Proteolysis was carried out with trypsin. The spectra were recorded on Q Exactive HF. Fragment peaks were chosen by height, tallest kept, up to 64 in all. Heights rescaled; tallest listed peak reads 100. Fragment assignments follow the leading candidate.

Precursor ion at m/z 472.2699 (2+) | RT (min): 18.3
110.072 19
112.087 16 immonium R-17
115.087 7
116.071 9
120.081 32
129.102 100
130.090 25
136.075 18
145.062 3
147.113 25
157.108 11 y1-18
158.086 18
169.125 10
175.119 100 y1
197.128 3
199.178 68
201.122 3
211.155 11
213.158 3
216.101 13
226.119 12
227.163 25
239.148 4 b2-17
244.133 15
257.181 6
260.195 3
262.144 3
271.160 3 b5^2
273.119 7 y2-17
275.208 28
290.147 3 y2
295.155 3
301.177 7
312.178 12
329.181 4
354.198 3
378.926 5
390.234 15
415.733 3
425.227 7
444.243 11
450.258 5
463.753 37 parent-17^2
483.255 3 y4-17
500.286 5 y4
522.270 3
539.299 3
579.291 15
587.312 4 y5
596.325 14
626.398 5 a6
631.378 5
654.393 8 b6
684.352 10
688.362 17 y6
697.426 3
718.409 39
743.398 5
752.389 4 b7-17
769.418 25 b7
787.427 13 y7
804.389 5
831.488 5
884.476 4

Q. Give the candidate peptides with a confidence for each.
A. RVTSPLDR [0.99]

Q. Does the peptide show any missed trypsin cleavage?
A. The peptide has 1, after R1.

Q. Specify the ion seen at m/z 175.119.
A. Peak m/z 175.119 -> y1: the last residue (R), charge 1+.

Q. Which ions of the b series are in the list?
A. b5, b6 and b7.

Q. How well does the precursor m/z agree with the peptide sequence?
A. The expected m/z is 472.2696, making the error +0.6 ppm.